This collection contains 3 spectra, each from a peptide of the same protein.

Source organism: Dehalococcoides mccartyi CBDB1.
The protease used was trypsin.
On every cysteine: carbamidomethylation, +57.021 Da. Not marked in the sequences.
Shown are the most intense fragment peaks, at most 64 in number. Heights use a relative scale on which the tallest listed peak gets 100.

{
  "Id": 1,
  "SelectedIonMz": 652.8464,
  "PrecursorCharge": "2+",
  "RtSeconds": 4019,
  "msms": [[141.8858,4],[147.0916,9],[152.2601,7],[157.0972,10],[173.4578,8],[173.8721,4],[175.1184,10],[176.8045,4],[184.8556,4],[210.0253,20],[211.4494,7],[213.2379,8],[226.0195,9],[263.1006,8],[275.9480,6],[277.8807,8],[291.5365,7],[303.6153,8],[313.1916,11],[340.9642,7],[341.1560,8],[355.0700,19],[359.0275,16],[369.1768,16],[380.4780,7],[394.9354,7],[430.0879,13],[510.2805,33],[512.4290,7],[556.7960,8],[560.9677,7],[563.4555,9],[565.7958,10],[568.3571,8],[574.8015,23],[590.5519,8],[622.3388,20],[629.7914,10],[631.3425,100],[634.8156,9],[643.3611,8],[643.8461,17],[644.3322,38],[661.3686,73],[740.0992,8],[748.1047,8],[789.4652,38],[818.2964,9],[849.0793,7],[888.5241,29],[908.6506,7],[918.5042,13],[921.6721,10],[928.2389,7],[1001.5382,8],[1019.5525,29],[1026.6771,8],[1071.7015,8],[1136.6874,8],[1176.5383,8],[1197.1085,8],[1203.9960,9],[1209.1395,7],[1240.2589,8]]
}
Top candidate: [Carbamyl]-LETEKPELFR 0.90
Fragment annotation:
175.1184	y1+
661.3686	y5+
789.4652	y6+
918.5042	y7+
1019.5525	y8+
510.2805	y8++
574.8015	y9++
157.0972	b1+
644.3322	b5+
565.7958	b9++
643.3611	y5-H2O+
1001.5382	y8-H2O+
369.1768	b3-H2O+
643.8461	precursor-H2O++

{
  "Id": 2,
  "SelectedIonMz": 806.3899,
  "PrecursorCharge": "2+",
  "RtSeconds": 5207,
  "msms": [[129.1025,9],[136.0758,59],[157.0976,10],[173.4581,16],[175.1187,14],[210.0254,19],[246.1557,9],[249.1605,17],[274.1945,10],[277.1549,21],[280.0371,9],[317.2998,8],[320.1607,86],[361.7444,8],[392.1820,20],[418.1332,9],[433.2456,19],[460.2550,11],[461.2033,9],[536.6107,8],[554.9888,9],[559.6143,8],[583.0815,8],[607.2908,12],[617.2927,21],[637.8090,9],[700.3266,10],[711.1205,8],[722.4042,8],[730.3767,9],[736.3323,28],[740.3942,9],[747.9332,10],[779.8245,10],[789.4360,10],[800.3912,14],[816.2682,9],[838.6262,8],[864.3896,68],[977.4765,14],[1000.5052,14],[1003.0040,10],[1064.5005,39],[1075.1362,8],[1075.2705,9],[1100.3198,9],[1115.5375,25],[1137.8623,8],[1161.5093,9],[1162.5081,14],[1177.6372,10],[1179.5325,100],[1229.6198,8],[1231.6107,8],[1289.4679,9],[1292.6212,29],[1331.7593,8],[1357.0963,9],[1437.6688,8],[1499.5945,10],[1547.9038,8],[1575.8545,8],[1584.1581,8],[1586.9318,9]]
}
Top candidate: [Carbamyl]-LYIDSLQEM[Oxidation]DVAR 0.90
Fragment annotation:
175.1187	y1+
246.1557	y2+
460.2550	y4+
607.2908	y5+
736.3323	y6+
864.3896	y7+
977.4765	y8+
1064.5005	y9+
1179.5325	y10+
1292.6212	y11+
157.0976	b1+
320.1607	b2+
433.2456	b3+
1437.6688	b12+
800.3912	y7-CH4SO+
1000.5052	y9-CH4SO+
1115.5375	y10-CH4SO+
1161.5093	y10-H2O+
1162.5081	y10-NH3+
637.8090	y11-H2O++
617.2927	b5-H2O+
730.3767	b6-H2O+
129.1025	a1+
249.1605	internal YI-CO
277.1549	internal YI
392.1820	internal YID
136.0758	immonium Y

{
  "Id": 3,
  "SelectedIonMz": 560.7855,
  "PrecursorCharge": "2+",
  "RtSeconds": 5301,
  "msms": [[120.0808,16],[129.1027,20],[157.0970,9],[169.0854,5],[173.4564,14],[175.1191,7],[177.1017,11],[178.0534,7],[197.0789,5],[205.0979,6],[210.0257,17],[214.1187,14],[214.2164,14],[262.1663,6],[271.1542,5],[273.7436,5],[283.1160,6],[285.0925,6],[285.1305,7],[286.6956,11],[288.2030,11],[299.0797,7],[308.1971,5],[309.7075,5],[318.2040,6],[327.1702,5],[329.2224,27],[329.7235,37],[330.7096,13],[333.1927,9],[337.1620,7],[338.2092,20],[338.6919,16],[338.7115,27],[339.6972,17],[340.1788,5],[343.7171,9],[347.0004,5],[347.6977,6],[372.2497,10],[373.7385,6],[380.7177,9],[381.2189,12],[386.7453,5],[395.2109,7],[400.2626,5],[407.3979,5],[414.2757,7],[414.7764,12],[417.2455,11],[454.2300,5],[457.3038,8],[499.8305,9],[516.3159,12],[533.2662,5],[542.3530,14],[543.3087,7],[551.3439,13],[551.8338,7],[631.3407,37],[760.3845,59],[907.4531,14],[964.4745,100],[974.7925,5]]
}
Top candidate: [Carbamyl]-LGFEDVELR 0.85
Fragment annotation:
175.1191	y1+
288.2030	y2+
417.2455	y3+
516.3159	y4+
631.3407	y5+
760.3845	y6+
907.4531	y7+
454.2300	y7++
964.4745	y8+
157.0970	b1+
214.1187	b2+
129.1027	a1+
333.1927	a3+
120.0808	immonium F

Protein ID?
ATP phosphoribosyltransferase regulatory subunit (hisZ, Q3ZXL5).

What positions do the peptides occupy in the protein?
LYIDSLQEMDVAR (90-102), LGFEDVELR (152-160), LETEKPELFR (199-208).

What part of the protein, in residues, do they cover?
8% of the sequence (32 out of 412 residues).